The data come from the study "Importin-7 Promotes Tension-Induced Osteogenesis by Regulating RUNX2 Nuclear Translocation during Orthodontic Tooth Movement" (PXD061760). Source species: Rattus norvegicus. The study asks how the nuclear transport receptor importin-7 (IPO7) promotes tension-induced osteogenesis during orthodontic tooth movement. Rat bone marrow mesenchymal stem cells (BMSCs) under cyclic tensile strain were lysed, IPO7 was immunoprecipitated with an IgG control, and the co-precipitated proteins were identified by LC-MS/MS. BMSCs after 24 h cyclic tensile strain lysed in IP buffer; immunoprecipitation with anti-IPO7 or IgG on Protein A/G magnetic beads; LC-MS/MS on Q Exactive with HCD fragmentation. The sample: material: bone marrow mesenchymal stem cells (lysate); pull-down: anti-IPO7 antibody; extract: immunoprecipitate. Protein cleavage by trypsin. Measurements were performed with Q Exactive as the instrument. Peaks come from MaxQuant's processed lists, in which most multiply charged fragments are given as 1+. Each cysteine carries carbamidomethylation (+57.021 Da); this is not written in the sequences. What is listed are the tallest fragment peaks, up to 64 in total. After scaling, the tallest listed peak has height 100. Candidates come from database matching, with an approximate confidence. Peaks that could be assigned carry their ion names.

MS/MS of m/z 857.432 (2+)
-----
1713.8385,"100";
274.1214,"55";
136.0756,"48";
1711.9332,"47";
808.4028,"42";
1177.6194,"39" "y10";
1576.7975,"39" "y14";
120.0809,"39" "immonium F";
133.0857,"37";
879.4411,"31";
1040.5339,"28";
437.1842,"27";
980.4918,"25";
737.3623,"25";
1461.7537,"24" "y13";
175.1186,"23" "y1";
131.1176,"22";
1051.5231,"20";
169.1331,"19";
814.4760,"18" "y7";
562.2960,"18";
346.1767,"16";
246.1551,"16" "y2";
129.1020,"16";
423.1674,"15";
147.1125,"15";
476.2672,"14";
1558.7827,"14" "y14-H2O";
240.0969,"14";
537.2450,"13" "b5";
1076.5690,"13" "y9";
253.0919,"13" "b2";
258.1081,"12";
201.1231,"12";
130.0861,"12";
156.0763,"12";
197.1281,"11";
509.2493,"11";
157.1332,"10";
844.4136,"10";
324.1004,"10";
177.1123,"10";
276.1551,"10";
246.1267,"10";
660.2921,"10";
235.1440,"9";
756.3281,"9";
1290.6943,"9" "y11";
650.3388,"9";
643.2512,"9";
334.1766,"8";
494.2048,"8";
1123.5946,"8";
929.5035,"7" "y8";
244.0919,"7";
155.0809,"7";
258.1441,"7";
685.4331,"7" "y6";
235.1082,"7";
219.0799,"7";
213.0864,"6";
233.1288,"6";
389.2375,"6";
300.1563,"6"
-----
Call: HN(+0.98)GNITFDEIVNIAR
Probability correct: 0.99
Mods: deamidation on N2
Explained intensity: 23%
Bond coverage: 10 of 14